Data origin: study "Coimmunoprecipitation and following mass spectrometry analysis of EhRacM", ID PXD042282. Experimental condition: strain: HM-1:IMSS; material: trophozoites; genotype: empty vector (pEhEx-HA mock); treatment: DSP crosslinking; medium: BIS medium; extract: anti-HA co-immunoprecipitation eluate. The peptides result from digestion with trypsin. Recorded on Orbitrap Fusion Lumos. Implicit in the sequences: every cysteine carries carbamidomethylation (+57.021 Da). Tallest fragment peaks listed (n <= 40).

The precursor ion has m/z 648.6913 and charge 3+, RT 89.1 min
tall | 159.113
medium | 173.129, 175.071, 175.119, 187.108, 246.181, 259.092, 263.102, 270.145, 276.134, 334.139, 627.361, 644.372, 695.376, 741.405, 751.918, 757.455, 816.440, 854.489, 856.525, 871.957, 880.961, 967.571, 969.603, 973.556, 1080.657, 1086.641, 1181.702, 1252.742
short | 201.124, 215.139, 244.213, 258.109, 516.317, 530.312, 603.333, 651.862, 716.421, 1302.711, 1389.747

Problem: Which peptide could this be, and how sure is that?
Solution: {"SSIFDAAATILLNPHFVK": 0.99}

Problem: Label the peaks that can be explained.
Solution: [(967.571, "y8"), (627.361, "y5"), (246.181, "y2"), (270.145, "b3-H2O"), (854.489, "y7"), (1181.702, "y10"), (741.405, "y6"), (175.071, "b2"), (1080.657, "y9"), (334.139, "int. FDA"), (1252.742, "y11"), (258.109, "int. DAA"), (530.312, "y4")]
Looks chimeric with: SVEELSSEIEKIIEDVK, 3+, precursor 649.68. Ions: b2 187.108, y5 603.333, y6 716.421, y8 973.556, y9 1086.641, y11 1302.711, y12 1389.747